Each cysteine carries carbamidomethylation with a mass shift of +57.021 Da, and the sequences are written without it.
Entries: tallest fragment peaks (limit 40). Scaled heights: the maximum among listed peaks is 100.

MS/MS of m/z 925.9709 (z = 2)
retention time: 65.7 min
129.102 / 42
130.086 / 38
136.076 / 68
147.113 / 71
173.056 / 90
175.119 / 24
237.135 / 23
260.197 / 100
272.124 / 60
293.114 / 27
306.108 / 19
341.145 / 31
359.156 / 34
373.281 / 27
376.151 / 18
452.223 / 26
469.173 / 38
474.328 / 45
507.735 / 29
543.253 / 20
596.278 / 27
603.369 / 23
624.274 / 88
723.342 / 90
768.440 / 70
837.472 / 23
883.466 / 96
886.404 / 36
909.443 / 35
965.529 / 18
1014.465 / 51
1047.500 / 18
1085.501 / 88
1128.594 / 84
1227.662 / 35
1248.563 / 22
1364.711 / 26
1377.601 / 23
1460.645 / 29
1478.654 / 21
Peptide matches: {"[Carbamyl]-EVSQHVYQAYETILK": "99%"}
Mods: carbamylation on the N-terminus; Elemental formula: C83H127N21O27; Explained intensity: 82%; Neutral mass: 1849.927 Da; Residues whose order the peaks leave open: none
Explained peaks: y1 = 147.113; y2 = 260.197; y3 = 373.281; y4 = 474.328; y5 = 603.369; y7 = 837.472; y8 = 965.529; y9 = 1128.594; y10 = 1227.662; y11 = 1364.711; b1 = 173.056; b2 = 272.124; b3 = 359.156; b5 = 624.274; b6 = 723.342; b7 = 886.404; b8 = 1014.465; b8++ = 507.735; b9 = 1085.501; b9++ = 543.253; b10 = 1248.563; b11 = 1377.601; b12 = 1478.654; y1-H2O = 129.102; y1-NH3 = 130.086; b3-H2O = 341.145; b12-H2O = 1460.645; a5 = 596.278; int(HV) = 237.135; int(YE) = 293.114; int(VSQH) = 452.223; imm Y = 136.076

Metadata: The sample originates from Homo sapiens. The sample: clinical group: histologically normal; time: adult; material: CD4+ T cells; extract: basic reversed-phase peptide fractionation; method: basic reversed-phase fractionation, LTQ Orbitrap Elite; fraction: 22. Peptides were fragmented with HCD.